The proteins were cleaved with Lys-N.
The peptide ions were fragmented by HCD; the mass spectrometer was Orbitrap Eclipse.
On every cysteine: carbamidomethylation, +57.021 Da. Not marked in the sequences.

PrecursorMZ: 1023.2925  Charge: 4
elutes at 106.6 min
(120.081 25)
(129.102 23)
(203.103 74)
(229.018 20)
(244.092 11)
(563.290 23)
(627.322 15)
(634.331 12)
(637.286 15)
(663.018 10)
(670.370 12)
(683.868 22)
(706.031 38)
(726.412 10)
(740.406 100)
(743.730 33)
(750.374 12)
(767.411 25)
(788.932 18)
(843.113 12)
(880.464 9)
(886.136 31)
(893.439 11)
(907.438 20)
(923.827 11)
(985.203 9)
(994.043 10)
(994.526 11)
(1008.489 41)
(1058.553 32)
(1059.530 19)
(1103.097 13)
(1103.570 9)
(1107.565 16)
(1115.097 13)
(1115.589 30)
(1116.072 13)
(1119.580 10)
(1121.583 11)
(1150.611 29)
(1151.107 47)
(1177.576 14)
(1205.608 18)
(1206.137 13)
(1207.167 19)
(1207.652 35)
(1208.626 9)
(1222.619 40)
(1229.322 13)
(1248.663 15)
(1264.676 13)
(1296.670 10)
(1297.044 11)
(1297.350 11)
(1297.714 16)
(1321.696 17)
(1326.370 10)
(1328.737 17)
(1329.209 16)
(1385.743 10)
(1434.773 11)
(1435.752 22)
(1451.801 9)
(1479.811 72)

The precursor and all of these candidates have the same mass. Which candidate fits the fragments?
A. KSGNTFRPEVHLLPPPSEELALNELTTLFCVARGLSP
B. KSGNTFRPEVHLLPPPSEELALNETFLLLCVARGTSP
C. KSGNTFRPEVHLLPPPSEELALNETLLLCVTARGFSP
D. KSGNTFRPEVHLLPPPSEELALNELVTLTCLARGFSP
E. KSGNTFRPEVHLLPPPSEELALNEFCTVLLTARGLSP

D, peptide KSGNTFRPEVHLLPPPSEELALNELVTLTCLARGFSP. Count the b and y ions that match: 23 for A, 19 for B, 23 for C, 27 for D and 19 for E.

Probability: 99%
Fragment matches:
* 740.406 = b13++
* 203.103 = y2+
* 1479.811 = b13+
* 1151.107 = b21++ M+1
* 1008.489 = y9+
* 1222.619 = y11+
* 706.031 = b19+++
* 743.730 = b20+++
* 1058.553 = b19++
* 886.136 = b24+++
* 1115.589 = b20++ M+1
* 1150.611 = b21++
* 120.081 = imm F
* 767.411 = b21+++
* 563.290 = y5+
* 683.868 = b12++
* 907.438 = y8+
* 1207.167 = b22++
* 788.932 = b14++
* 1205.608 = y11-NH3+
* 1321.696 = y12+
* 627.322 = b11++
* 637.286 = int(PPPSEE)
* 1248.663 = y23-H2O++
* 1115.097 = b20++
* 634.331 = y6+
* 843.113 = b23+++
* 1121.583 = y10+
* 1434.773 = y13+
* 923.827 = b25+++
* 244.092 = int(NE)
* 1296.670 = b35+++
* 994.043 = b18++
* 663.018 = b18+++
* 1103.570 = y10-H2O+